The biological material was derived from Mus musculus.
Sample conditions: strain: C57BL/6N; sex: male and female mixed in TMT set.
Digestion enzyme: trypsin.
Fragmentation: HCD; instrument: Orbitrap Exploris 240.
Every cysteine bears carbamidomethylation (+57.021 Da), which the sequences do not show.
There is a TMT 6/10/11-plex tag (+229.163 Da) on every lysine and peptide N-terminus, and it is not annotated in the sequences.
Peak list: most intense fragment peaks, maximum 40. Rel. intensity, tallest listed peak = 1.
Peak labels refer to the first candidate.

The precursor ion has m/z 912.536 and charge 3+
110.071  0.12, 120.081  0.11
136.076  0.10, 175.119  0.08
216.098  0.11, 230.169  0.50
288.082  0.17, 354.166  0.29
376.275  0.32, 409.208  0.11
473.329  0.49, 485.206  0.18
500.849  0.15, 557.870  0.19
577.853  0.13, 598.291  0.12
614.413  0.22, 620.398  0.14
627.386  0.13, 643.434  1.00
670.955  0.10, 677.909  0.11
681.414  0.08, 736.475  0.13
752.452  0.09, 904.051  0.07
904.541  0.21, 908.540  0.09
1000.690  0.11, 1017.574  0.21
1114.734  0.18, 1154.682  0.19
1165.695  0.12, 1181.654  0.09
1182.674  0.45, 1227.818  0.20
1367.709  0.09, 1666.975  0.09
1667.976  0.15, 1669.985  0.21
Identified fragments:
  376.275 y1 +K
  681.414 y4 +YAA
  752.452 y5 +A
  908.540 y7 +GV
  577.853 b6++
  627.386 b7++ +V
  677.909 b8++ +T
  120.081 imm(F)
  136.076 imm(Y)
  230.169 intact tag
Rank 1: KGFSYLVTATTTVGVAYAAK, probability 90%
PTMs: only the fixed ones
Calculated monoisotopic mass: 2734.5878 Da
Intensity explained: 21%
Backbone bonds with an ion: 7 of 19
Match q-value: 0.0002
Residues the ladder does not order: K1-L6, A9-V13, G14-V15, Y17-A19